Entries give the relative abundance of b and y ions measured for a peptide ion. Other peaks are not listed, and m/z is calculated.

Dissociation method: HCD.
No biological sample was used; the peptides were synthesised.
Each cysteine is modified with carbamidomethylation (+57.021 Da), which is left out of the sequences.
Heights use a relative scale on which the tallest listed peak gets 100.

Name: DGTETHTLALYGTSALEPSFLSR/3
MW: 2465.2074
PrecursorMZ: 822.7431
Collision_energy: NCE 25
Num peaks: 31
175.119 2 y1+
262.151 2 y2+
353.698 15 y6++
375.235 3 y3+
463.714 2 b9++
520.256 5 b10++
522.303 2 y4+
601.788 13 b11++
609.336 2 y5+
630.299 12 b12++
680.823 17 b13++
706.388 100 y6+
714.362 2 y13++
724.339 5 b14++
759.857 5 b15++
816.399 5 b16++
835.431 47 y7+
855.384 4 b8+
926.421 16 b9+
948.515 48 y8+
1019.552 17 y9+
1039.505 36 b10+
1106.584 11 y10+
1202.569 18 b11+
1207.632 4 y11+
1259.590 6 b12+
1264.653 6 y12+
1360.638 4 b13+
1447.670 2 b14+
1518.707 4 b15+
1760.834 2 b17+

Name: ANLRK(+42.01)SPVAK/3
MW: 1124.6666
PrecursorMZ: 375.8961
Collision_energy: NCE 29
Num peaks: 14
147.113 82 y1+
186.087 32 b2+
207.639 26 y4++
218.150 100 y2+
313.193 3 b5++
317.218 27 y3+
414.271 71 y4+
455.272 22 b4+
470.801 91 y8++
501.303 13 y5+
527.822 95 y9++
671.409 6 y6+
712.410 13 b6+
908.531 19 b8+

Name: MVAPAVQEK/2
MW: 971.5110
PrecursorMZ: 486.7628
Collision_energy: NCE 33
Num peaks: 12
147.113 7 y1+
231.116 72 b2+
276.155 11 y2+
302.153 13 b3+
336.190 64 y6++
371.708 5 y7++
404.214 21 y3+
503.282 25 y4+
574.320 29 y5+
671.372 100 y6+
742.409 81 y7+
841.478 13 y8+

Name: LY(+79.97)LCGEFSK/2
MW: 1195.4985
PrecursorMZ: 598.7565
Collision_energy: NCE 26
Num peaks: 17
147.113 8 y1+
234.145 14 y2+
357.121 98 b2+
381.213 14 y3+
420.700 1 y7++
470.205 27 b3+
510.256 4 y4+
542.214 1 y8++
567.277 37 y5+
630.236 9 b4+
687.257 2 b5+
727.308 46 y6+
816.300 7 b6+
840.392 100 y7+
963.368 3 b7+
1050.400 1 b8+
1083.422 35 y8+

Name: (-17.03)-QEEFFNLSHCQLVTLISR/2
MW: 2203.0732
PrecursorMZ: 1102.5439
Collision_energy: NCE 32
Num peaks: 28
175.119 20 y1+
241.082 9 b2+
262.151 46 y2+
370.124 54 b3+
375.235 26 y3+
488.319 26 y4+
517.193 76 b4+
589.367 57 y5+
613.837 33 y10++
657.353 12 y11++
664.261 35 b5+
688.435 37 y6+
713.895 12 y12++
770.917 30 y13++
801.519 23 y7+
844.451 26 y14++
891.388 39 b7+
917.985 17 y15++
929.578 32 y8+
1089.609 64 y9+
1226.667 65 y10+
1275.510 14 b10+
1313.699 100 y11+
1403.568 16 b11+
1426.783 28 y12+
1540.826 22 y13+
1615.721 16 b13+
1687.895 12 y14+